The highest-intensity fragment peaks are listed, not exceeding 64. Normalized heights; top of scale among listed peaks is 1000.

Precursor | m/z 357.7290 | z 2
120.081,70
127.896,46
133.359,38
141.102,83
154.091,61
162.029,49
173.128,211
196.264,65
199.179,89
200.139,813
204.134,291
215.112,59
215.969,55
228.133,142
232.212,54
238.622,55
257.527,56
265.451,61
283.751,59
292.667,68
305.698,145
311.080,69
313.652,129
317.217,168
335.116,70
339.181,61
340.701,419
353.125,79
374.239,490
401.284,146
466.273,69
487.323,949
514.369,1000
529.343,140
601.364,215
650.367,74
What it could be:
  NILGLGK	high, 90%
PTMs: none | Elemental formula: C32H59N9O9 | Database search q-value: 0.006 | Measured neutral mass: 713.443 Da
Fragment annotation: y2 at 204.134; y3 at 317.217; y4 at 374.239; y5 at 487.323; b2 at 228.133; a2 at 200.139

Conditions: Organism: Arabidopsis thaliana. Experimental condition: strain: Col-0; extract: anti-YFP co-immunoprecipitate. Digestion protease: trypsin. Run on Q Exactive. Where isotope peaks gave a fragment's charge, it was converted to its singly charged m/z.